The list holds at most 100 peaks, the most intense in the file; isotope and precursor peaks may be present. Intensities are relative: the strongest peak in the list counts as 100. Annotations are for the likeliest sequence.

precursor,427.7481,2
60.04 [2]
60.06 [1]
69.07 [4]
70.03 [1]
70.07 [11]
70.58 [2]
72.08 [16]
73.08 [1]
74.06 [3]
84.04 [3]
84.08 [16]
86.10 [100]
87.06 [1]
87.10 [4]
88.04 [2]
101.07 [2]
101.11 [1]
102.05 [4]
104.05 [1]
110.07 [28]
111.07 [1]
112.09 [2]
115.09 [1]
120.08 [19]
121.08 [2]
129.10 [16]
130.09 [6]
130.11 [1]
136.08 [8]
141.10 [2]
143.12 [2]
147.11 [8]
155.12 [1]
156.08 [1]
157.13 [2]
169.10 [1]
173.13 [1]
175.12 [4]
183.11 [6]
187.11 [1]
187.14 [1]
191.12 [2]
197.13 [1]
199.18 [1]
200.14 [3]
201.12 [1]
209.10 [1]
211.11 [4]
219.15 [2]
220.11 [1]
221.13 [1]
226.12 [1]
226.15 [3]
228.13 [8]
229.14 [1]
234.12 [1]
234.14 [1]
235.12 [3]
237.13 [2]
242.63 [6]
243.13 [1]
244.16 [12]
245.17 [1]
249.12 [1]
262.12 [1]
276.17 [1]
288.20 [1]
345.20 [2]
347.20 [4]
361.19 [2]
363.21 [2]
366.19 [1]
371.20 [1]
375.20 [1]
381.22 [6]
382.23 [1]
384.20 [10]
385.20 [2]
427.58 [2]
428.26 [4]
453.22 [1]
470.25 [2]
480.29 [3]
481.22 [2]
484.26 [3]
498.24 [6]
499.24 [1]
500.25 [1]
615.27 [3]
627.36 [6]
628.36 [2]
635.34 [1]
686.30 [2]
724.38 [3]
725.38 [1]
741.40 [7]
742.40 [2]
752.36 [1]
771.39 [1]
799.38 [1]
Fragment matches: 70.07 is Imm-P; 72.08 is Imm-V; 73.08 is Imm-V iso1; 84.08 is Imm-K-NH3; 86.10 is Imm-L/I; 87.06 is Imm-N; 87.10 is Imm-L/I iso1; 101.11 is Imm-K; 110.07 is Imm-H; 111.07 is Imm-H iso1; 120.08 is Imm-F; 121.08 is Imm-F iso1; 129.10 is y(1)-H2O; 130.09 is y(1)-NH3; 130.11 is y(1)-H2O iso1; 147.11 is y(1); 200.14 is a(2); 211.11 is b(2)-NH3; 226.15 is y(2)-H2O; 228.13 is b(2); 229.14 is b(2) iso1; 234.12 is int. NF-CO; 235.12 is int. HP; 237.13 is int. VH; 244.16 is y(2); 245.17 is y(2) iso1; 262.12 is int. NF; 361.19 is int. NFV; 363.21 is y(3)-H2O; 371.20 is y(6)(2+); 375.20 is b(3); 381.22 is y(3); 382.23 is y(3) iso1; 384.20 is int. FVH; 385.20 is int. FVH iso1; 480.29 is y(4); 498.24 is int. NFVH; 499.24 is int. NFVH iso1; 627.36 is y(5); 628.36 is y(5) iso1; 724.38 is y(6)-NH3; 725.38 is y(6)-NH3 iso1; 741.40 is y(6); 742.40 is y(6) iso1
Candidate peptides:
  INFVHPK, high
Mods: none | Chemical formula: C41H63N11O9 | Monoisotopic mass: 853.4810 Da | Precursor error: +0.7 ppm | Share of listed intensity explained: 74% | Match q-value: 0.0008 | Residues the ladder does not order: none
Probably mixed in: DRVEDALHATR (3+), giving 175.12 is y(1); 276.17 is y(2); 347.20 is y(3); 484.26 is y(4); 500.25 is b(4); 615.27 is b(5); 686.30 is b(6)

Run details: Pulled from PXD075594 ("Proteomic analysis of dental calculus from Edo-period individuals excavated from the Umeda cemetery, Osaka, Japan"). The sample: organism: Homo sapiens; material: dental calculus (archaeological). Digestion: trypsin. Run on Q Exactive Plus, fragmented with HCD.